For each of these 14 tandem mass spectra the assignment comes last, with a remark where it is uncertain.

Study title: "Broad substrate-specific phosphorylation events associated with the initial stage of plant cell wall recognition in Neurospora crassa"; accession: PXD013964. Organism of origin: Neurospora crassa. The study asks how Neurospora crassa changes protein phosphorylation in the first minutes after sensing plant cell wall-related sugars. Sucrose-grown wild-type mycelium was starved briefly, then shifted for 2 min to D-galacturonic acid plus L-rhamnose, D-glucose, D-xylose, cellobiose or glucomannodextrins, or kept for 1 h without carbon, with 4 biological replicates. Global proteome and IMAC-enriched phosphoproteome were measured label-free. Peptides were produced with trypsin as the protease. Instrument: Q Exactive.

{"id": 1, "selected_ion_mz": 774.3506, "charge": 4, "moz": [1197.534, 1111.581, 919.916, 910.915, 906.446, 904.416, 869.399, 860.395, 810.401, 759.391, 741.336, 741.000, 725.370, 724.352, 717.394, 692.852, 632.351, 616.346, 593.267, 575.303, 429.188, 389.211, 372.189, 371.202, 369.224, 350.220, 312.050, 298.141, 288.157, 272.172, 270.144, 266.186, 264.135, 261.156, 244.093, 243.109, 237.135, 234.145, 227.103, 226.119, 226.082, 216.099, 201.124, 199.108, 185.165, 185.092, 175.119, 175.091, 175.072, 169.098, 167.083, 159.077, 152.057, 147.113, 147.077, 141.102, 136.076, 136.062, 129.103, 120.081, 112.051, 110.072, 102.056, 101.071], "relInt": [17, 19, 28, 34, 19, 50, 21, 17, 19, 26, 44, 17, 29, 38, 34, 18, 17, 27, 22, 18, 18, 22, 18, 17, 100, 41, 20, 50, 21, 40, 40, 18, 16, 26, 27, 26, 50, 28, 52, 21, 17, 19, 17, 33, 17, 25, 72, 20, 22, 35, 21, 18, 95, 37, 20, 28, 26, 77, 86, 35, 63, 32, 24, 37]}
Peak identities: 147.113 (y1), 261.156 (y2), 389.211 (y3), 616.346 (y6), 717.394 (y7), 237.135 (b2), 350.220 (b3), 129.103 (y1-H2O), 371.202 (y3-H2O), 372.189 (y3-NH3), 101.071 (immonium Q), 102.056 (immonium E), 110.072 (immonium H)
Top hit: VHLVGDSNSNSGSAS(ph)PAPEASSSSATGGIQNK via the M+1 peak
Posterior probability: 0.15
Not ruled out: VHLVGDS(ph)NSNSGSASPAPEASSSSATGGIQNK via the M+1 peak (0.10); VHLVGDSNS(ph)NSGSASPAPEASSSSATGGIQNK via the M+1 peak (0.10); VHLVGDSNSNS(ph)GSASPAPEASSSSATGGIQNK via the M+1 peak (0.05)

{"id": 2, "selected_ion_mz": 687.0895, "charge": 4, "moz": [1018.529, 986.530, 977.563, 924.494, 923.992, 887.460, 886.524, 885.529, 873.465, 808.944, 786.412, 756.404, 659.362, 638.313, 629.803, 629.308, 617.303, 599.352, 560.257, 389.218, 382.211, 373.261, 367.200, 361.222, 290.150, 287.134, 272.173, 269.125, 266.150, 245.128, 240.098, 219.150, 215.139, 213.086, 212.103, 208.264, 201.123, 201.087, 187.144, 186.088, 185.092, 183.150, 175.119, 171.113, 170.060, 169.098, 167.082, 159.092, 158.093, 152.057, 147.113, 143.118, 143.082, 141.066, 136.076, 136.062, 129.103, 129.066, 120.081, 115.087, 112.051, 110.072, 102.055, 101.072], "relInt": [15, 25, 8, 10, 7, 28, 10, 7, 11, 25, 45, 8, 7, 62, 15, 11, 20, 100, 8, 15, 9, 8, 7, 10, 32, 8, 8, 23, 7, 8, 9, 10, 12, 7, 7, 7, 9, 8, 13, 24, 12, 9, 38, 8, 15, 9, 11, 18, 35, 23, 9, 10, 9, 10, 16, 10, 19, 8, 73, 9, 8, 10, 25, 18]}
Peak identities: 175.119 (y1), 373.261 (y3), 599.352 (y5), 186.088 (b2), 287.134 (b3), 659.362 (y12-H3PO4^2+), 808.944 (y15-H3PO4^2+), 873.465 (y16-H3PO4^2+), 923.992 (y17-H3PO4^2+), 269.125 (b3-H2O), 382.211 (b4-H2O), 158.093 (a2), 101.072 (immonium Q), 102.055 (immonium E), 924.494 (y17-H3PO4^2+ 13C)
Top hit: NATLAAEQTEGLERPPS(ph)AIDPEVVR via the M+2 peak
Posterior probability: 0.90

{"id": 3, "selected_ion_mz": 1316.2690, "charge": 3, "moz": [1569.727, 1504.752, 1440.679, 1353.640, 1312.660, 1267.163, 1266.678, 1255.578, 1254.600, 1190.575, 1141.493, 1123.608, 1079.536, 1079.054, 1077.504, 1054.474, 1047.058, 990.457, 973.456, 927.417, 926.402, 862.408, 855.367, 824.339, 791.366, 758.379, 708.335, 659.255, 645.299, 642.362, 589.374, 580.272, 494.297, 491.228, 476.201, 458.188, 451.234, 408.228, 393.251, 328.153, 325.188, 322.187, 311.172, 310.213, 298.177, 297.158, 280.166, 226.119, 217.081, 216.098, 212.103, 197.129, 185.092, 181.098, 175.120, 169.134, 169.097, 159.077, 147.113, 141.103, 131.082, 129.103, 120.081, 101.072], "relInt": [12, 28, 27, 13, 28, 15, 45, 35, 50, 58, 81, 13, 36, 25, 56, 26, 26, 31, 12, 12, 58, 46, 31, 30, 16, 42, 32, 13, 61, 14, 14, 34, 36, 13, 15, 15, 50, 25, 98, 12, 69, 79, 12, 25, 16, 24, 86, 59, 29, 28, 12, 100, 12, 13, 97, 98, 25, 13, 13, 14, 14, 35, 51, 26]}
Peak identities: 175.120 (y1), 322.187 (y2), 451.234 (y3), 226.119 (y3^2+), 580.272 (y4), 708.335 (y5), 855.367 (y6), 926.402 (y7), 1054.474 (y8), 1141.493 (y9), 1254.600 (y10), 1353.640 (y11), 1440.679 (y12), 973.456 (y16^2+), 1079.536 (y18^2+), 159.077 (b2), 476.201 (b5), 824.339 (b8), 791.366 (y6-CH4SO), 862.408 (y7-CH4SO), 1077.504 (y9-CH4SO), 1504.752 (y13-CH4SO), 1079.054 (y19-H3PO4^2+), 458.188 (b5-H2O), 659.255 (b7-H2O), 131.082 (a2), 280.166 (int(VTP-H2O)), 298.177 (int(VTP)), 310.213 (int(PVL)), 325.188 (int(PVQ)), 491.228 (int(PVLT(ph))), 101.072 (immonium Q), 120.081 (immonium F)
Top hit: SATDTSNFDSEFTSVTPVLT(ph)PVQSVLSQAM(ox)QEEFR via the M+2 peak
Posterior probability: 0.75
Not ruled out: SATDTSNFDS(ph)EFTSVTPVLTPVQSVLSQAM(ox)QEEFR via the M+2 peak (0.05); SATDTSNFDSEFTSVT(ph)PVLTPVQSVLSQAM(ox)QEEFR via the M+2 peak (0.05)

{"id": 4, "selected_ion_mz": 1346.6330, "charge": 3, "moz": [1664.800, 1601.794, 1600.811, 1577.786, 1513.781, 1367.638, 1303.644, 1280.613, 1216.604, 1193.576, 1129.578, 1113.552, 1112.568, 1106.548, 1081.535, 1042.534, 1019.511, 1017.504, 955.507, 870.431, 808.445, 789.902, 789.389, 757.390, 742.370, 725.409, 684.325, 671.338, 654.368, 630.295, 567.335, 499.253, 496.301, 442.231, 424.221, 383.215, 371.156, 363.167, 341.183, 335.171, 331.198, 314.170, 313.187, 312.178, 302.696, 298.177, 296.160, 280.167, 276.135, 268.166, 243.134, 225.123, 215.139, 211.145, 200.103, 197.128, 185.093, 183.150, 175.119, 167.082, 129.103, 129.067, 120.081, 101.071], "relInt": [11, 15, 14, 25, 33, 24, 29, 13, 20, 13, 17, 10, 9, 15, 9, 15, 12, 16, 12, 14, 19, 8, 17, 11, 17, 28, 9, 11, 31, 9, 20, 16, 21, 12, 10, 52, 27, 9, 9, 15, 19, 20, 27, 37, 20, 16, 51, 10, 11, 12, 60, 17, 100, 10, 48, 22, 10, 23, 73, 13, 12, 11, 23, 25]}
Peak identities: 175.119 (y1), 312.178 (y2), 383.215 (y3), 496.301 (y4), 567.335 (y5), 654.368 (y6), 725.409 (y7), 1019.511 (y9), 1106.548 (y10), 1193.576 (y11), 1280.613 (y12), 1367.638 (y13), 684.325 (y13^2+), 1577.786 (y15), 789.389 (y15^2+), 1664.800 (y16), 243.134 (b2), 314.170 (b3), 442.231 (b4), 1112.568 (b11), 808.445 (y8-CH4SO), 955.507 (y9-CH4SO), 1129.578 (y11-CH4SO), 1216.604 (y12-CH4SO), 1303.644 (y13-CH4SO), 1513.781 (y15-CH4SO), 757.390 (y15-CH4SO^2+), 1600.811 (y16-CH4SO), 225.123 (b2-H2O), 296.160 (b3-H2O), 424.221 (b4-H2O), 215.139 (a2), 167.082 (int(PS-H2O)), 183.150 (int(PI-CO)), 185.093 (int(PS)), 200.103 (int(AQ)), 211.145 (int(PI)), 276.135 (int(QF)), 280.167 (int(SPI-H2O)), 298.177 (int(SPI)), 313.187 (int(IAQ)), 363.167 (int(QFS)), 371.156 (int(PTGD)), 499.253 (int(PTGDK)), 101.071 (immonium Q), 120.081 (immonium F)
Top hit: EIAQPTGDKTAAQFSVS(ph)PSTFQSPISSSSFM(ox)ASALAHR via the M+2 peak
Posterior probability: 0.40
Not ruled out: EIAQPTGDKTAAQFS(ph)VSPSTFQSPISSSSFM(ox)ASALAHR via the M+2 peak (0.20); EIAQPTGDKTAAQFSVSPS(ph)TFQSPISSSSFM(ox)ASALAHR via the M+2 peak (0.10); EIAQPTGDKTAAQFSVSPST(ph)FQSPISSSSFM(ox)ASALAHR via the M+2 peak (0.05)

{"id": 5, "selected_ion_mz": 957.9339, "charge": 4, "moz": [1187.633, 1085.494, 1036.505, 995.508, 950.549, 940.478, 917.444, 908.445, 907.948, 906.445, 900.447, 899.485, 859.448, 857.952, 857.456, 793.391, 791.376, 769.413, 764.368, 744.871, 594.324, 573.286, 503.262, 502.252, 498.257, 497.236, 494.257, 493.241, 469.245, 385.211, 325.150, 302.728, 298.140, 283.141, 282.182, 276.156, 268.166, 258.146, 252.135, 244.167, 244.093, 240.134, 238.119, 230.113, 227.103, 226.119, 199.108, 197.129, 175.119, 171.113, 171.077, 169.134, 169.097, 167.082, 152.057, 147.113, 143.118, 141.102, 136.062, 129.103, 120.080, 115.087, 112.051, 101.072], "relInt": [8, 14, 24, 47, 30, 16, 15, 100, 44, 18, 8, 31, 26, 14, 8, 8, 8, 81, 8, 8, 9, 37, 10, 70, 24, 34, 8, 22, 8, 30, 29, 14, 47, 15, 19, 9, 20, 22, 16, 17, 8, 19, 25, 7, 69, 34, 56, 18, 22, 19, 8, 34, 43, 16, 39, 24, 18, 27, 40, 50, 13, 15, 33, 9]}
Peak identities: 147.113 (y1), 276.156 (y2), 502.252 (y4), 573.286 (y5), 769.413 (y7), 385.211 (y7^2+), 995.508 (y9), 498.257 (y9^2+), 129.103 (y1-H2O), 258.146 (y2-H2O), 497.236 (b6-H3PO4), 268.166 (int(PVA)), 282.182 (int(APL)), 298.140 (int(PEA)), 101.072 (immonium Q)
Top hit: SSGS(ph)PVPS(ph)PVKAPLQEPQPEAPSAS(ph)PAPEPVAPEEK
Posterior probability: 0.30
Not ruled out: SSGS(ph)PVPS(ph)PVKAPLQEPQPEAPS(ph)ASPAPEPVAPEEK (0.10)

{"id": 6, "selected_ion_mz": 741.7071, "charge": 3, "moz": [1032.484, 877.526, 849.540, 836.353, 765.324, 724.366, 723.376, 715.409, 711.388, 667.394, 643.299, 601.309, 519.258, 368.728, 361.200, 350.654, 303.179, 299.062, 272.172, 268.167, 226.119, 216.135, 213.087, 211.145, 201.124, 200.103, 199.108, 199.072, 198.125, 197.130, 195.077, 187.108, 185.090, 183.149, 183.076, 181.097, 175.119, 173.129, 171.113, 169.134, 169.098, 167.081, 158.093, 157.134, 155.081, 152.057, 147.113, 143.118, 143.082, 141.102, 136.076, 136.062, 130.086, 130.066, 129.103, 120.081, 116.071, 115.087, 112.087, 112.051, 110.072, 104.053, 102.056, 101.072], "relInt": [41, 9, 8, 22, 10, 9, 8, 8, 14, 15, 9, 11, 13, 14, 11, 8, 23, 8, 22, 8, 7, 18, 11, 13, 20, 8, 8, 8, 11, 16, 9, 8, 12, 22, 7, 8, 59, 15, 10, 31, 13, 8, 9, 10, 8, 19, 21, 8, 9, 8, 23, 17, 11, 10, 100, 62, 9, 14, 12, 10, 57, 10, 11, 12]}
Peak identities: 175.119 (y1), 303.179 (y3), 519.258 (y5), 765.324 (y7), 836.353 (y8), 1032.484 (y10), 158.093 (y1-NH3), 667.394 (b6-H3PO4), 877.526 (b8-H3PO4), 268.167 (int(PVA)), 104.053 (immonium M), 112.087 (immonium R-NH3)
Top hit: RLTNLS(ph)PLSKPVAMDTDAGR via the M+1 peak
Posterior probability: 0.80
Not ruled out: RLT(ph)NLSPLSKPVAMDTDAGR via the M+1 peak (0.05)

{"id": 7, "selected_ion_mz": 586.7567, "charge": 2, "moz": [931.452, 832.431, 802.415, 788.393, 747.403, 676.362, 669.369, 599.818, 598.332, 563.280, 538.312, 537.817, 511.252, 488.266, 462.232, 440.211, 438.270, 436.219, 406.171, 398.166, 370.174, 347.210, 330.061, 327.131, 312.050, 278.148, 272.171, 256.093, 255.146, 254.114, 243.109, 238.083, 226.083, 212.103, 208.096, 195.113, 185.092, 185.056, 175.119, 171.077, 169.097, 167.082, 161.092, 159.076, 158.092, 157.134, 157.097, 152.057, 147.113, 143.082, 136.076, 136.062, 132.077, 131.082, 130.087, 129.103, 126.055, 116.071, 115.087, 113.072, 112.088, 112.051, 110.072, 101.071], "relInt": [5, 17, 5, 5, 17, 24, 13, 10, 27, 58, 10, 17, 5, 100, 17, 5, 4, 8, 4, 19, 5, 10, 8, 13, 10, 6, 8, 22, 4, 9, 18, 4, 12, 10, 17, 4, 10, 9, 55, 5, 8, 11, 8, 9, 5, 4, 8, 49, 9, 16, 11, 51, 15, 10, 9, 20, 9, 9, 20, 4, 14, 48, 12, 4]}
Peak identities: 175.119 (y1), 462.232 (y4), 563.280 (y5), 676.362 (y6), 747.403 (y7), 143.082 (b2), 158.092 (y1-NH3), 931.452 (y9-H3PO4), 212.103 (b3-H3PO4), 327.131 (b4-H3PO4), 398.166 (b5-H3PO4), 511.252 (b6-H3PO4), 115.087 (a2), 112.088 (immonium R-NH3)
Top hit: AAS(ph)DAITGTER via the M+1 peak
Posterior probability: 0.99

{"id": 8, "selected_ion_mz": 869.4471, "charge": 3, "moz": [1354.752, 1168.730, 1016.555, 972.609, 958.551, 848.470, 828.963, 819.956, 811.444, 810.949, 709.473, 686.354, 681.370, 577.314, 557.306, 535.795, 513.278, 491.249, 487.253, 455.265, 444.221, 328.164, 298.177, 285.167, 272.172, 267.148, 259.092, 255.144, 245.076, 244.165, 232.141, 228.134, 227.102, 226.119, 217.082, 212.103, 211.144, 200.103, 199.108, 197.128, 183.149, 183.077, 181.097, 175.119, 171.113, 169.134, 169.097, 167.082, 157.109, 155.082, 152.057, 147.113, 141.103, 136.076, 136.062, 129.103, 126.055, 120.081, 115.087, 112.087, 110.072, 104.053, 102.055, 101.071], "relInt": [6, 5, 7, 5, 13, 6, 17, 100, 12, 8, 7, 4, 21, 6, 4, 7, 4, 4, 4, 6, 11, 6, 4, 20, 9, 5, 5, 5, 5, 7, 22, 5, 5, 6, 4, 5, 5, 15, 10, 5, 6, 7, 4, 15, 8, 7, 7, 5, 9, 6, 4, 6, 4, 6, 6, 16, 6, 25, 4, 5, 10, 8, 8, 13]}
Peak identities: 147.113 (y1), 244.165 (y2), 709.473 (y6), 535.795 (y9^2+), 200.103 (b2), 328.164 (b3), 129.103 (y1-H2O), 972.609 (y9-H3PO4), 1168.730 (y11-H3PO4), 183.077 (b2-NH3), 101.071 (immonium Q), 104.053 (immonium M), 112.087 (immonium R-NH3)
Top hit: AQQPPPSSSQTVMPVPPS(ph)PVIRPK via the M+1 peak
Posterior probability: 0.90

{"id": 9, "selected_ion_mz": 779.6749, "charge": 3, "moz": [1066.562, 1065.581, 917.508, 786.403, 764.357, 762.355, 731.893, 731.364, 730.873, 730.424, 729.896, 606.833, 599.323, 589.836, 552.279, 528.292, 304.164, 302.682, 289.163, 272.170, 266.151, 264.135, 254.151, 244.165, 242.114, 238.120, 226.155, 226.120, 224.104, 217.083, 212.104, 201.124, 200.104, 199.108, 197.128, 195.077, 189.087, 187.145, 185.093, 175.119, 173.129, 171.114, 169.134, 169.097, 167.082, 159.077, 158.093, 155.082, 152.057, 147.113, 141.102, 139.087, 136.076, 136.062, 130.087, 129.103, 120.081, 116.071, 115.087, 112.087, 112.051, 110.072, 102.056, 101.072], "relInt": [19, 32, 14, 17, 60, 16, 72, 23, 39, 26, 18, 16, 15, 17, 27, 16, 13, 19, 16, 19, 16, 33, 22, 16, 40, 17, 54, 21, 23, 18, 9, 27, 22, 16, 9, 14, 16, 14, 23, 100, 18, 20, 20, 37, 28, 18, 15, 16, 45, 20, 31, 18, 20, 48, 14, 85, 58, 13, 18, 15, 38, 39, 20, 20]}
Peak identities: 175.119 (y1), 304.164 (y2), 226.120 (y3^2+), 552.279 (y4), 764.357 (y6), 159.077 (b2), 158.093 (y1-NH3), 242.114 (b3-H2O), 101.072 (immonium Q), 102.056 (immonium E), 112.087 (immonium R-NH3), 120.081 (immonium F)
Top hit: ASTIQS(ph)PVKDTSEM(ox)PDTFER via the M+2 peak
Posterior probability: 0.40
Not ruled out: ASTIQSPVKDTS(ph)EM(ox)PDTFER via the M+2 peak (0.20); ASTIQSPVKDT(ph)SEM(ox)PDTFER via the M+2 peak (0.10)

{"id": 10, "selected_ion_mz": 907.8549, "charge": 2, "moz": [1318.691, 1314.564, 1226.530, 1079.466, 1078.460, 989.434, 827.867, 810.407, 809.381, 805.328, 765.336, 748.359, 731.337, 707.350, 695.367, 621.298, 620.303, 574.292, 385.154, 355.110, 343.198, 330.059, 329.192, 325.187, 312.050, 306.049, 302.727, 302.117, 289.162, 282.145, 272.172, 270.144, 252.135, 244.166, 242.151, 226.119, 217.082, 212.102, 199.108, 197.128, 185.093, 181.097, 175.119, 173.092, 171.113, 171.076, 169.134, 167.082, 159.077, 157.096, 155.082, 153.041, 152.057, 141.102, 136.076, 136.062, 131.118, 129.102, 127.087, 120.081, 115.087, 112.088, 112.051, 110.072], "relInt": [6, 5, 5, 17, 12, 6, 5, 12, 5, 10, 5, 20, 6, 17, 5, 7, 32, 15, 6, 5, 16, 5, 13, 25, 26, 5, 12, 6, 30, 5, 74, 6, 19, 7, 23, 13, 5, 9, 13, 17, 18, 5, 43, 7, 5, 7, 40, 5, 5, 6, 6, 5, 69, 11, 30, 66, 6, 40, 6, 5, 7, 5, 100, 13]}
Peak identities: 175.119 (y1), 620.303 (y6), 748.359 (y7), 1079.466 (y10), 1226.530 (y11), 731.337 (y7-NH3), 302.117 (b3-H3PO4), 112.088 (immonium R-NH3), 120.081 (immonium F)
Top hit: S(ph)MTTSFSEDQPSSSSR via the M+1 peak
Posterior probability: 0.40
Not ruled out: SMTT(ph)SFSEDQPSSSSR via the M+1 peak (0.15); SMT(ph)TSFSEDQPSSSSR via the M+1 peak (0.15); SMTTS(ph)FSEDQPSSSSR via the M+1 peak (0.15)

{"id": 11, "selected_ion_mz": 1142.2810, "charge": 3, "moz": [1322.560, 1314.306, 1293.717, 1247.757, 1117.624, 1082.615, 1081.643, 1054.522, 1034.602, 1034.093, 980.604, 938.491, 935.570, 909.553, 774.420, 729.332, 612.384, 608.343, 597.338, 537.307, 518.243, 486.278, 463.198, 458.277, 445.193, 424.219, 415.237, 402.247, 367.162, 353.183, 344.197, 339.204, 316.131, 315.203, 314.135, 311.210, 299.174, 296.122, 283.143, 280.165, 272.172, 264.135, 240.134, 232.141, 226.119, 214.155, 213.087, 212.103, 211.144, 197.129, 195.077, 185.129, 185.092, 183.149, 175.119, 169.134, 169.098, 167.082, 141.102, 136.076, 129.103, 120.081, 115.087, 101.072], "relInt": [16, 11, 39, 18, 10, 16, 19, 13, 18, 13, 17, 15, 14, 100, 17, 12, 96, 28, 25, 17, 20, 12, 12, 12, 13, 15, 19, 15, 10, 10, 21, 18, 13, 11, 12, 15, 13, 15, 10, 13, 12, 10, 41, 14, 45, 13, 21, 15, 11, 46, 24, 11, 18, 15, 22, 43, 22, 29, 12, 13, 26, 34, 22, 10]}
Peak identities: 315.203 (y3), 597.338 (y6), 299.174 (y6^2+), 935.570 (y9), 1247.757 (y12), 1034.093 (y20^2+), 1293.717 (y25^2+), 240.134 (b3), 339.204 (b4), 486.278 (b5), 129.103 (y1-H2O), 115.087 (a2), 311.210 (a4), 458.277 (a5), 101.072 (immonium Q), 120.081 (immonium F), 1034.602 (y20^2+ 13C)
Top hit: AAPVFPPSAALAPS(ph)PPQQNLAAPSKPLKPANPAK via the M+1 peak
Posterior probability: 0.65
Not ruled out: AAPVFPPSAALAPS(ph)PPQQN(deam)LAAPSKPLKPANPAK (0.05)

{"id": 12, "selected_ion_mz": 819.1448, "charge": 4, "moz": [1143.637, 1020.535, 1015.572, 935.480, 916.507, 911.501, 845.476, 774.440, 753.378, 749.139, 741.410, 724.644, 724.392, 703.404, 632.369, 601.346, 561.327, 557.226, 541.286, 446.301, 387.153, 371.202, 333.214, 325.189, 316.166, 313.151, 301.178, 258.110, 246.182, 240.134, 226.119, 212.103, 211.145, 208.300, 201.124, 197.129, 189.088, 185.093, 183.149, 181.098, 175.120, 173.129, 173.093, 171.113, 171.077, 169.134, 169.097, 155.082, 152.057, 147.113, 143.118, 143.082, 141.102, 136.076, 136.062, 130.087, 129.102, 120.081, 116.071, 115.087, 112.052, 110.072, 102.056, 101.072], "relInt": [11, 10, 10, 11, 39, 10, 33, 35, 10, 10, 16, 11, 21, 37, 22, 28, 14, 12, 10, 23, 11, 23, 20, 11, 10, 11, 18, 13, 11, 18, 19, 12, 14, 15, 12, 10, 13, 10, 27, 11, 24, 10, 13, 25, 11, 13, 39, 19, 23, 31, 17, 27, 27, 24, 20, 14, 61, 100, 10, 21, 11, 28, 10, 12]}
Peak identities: 147.113 (y1), 246.182 (y2), 333.214 (y3), 446.301 (y4), 561.327 (y5), 632.369 (y6), 703.404 (y7), 774.440 (y8), 845.476 (y9), 916.507 (y10), 1015.572 (y11), 1143.637 (y13), 189.088 (b2), 129.102 (y1-H2O), 130.087 (y1-NH3), 171.077 (b2-H2O), 258.110 (b3-H2O), 387.153 (b4-H2O), 316.166 (int(PAF)), 102.056 (immonium E), 120.081 (immonium F)
Top hit: STSEST(ph)PTPTTPAFAATATSAAGAVAAAAADLSVK via the M+1 peak
Posterior probability: 0.30
Not ruled out: STSESTPT(ph)PTTPAFAATATSAAGAVAAAAADLSVK via the M+1 peak (0.20); STSESTPTPTT(ph)PAFAATATSAAGAVAAAAADLSVK via the M+1 peak (0.15); STS(ph)ESTPTPTTPAFAATATSAAGAVAAAAADLSVK via the M+1 peak (0.10)

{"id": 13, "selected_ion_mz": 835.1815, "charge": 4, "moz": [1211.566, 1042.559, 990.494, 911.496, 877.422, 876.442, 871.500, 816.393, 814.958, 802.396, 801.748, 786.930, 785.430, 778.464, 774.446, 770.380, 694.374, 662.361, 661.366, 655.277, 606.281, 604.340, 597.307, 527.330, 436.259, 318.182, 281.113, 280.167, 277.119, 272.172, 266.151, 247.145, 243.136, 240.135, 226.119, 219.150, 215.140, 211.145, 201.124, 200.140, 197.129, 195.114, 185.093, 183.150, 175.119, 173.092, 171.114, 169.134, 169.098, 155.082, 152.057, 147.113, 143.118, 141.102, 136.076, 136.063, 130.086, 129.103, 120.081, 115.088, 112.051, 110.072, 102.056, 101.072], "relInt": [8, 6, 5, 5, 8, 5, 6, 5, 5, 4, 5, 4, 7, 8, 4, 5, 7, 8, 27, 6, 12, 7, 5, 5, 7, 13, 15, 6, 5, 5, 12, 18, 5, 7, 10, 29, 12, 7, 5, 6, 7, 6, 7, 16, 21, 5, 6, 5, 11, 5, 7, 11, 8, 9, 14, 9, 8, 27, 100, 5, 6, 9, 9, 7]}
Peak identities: 175.119 (y1), 604.340 (y6), 661.366 (y7), 774.446 (y8), 871.500 (y9), 436.259 (y9^2+), 1042.559 (y12), 243.136 (b2), 911.496 (y10-NH3), 102.056 (a1), 215.140 (a2), 101.072 (immonium Q)
Top hit: ELPPAPAGGAS(ph)GNLIQRPKSTATGGGPIGSTVAAR via the M+1 peak
Posterior probability: 0.25
Not ruled out: ELPPAPAGGASGNLIQRPKS(ph)TATGGGPIGSTVAAR via the M+1 peak (0.15); ELPPAPAGGASGNLIQRPKST(ph)ATGGGPIGSTVAAR via the M+1 peak (0.10); ELPPAPAGGASGNLIQRPKSTAT(ph)GGGPIGSTVAAR via the M+1 peak (0.10)

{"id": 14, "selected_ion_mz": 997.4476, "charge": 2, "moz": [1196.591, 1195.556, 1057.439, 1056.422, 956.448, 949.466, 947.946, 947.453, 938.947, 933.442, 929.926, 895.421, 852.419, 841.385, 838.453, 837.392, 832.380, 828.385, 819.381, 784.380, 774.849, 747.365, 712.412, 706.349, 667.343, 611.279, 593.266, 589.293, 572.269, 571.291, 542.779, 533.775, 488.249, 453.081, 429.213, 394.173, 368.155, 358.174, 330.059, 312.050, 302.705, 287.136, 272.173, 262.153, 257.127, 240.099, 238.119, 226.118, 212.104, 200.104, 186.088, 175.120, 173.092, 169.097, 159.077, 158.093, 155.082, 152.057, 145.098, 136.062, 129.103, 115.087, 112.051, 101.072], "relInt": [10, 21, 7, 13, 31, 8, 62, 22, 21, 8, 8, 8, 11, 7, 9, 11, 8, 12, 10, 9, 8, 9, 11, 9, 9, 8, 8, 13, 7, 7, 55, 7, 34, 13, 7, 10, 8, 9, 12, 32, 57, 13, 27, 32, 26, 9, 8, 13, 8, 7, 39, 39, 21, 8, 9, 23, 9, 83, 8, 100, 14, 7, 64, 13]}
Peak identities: 175.120 (y1), 262.153 (y2), 819.381 (y7), 173.092 (b2), 429.213 (b4), 158.093 (y1-NH3), 155.082 (b2-H2O), 145.098 (a2), 101.072 (immonium Q)
Top hit: ATQQGSPTSTSGAVPS(ph)PPSR via the M+1 peak
Posterior probability: 0.15
Not ruled out: ATQ(deam)QGSPTSTSGAVPS(ph)PPSR (0.10); SAQSWNLEEDYENRPR (0.05); ATQQ(deam)GSPTSTSGAVPS(ph)PPSR (0.05)